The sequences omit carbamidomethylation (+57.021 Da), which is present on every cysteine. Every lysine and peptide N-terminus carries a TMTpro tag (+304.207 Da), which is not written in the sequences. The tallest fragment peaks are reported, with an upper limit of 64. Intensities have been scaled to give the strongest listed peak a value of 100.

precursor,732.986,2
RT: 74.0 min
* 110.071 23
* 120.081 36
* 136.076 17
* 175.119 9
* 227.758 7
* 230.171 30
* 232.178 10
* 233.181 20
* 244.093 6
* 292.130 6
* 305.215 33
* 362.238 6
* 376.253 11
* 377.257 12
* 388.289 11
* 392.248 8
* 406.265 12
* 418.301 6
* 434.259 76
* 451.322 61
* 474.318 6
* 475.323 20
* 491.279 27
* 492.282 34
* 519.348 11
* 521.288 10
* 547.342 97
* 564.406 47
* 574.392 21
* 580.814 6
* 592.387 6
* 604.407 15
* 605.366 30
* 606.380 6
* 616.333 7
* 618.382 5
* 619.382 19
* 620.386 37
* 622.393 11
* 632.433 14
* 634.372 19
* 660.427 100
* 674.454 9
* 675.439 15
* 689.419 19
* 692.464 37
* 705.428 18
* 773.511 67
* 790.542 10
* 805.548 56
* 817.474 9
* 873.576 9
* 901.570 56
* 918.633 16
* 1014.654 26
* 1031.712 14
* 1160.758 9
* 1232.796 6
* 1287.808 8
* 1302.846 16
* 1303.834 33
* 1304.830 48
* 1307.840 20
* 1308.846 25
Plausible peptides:
- ELLIQLK | 75%
- EIILQLK | 20%
I/L variants: identical fragment masses.
Neutral mass: 1463.957 Da
Peaks accounted for (best match):
ion	m/z
whole tag	305.215
a1	406.265
b1	434.259
y1	451.322
a2	519.348
b2	547.342
y2	564.406
a3	632.433
b3	660.427
y3-H2O	674.454
y3-NH3	675.439
y3	692.464
b4	773.511
y4	805.548
a5	873.576
b5	901.570
y5	918.633
b6	1014.654
y6	1031.712

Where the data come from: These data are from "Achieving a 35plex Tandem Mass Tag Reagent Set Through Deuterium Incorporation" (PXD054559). Organism of origin: Homo sapiens. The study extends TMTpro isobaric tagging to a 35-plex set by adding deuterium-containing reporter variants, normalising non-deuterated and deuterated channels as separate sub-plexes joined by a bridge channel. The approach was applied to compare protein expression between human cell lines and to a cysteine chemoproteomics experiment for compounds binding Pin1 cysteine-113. The sample: material: cells. The sample was digested using trypsin. Fragmentation mode: HCD.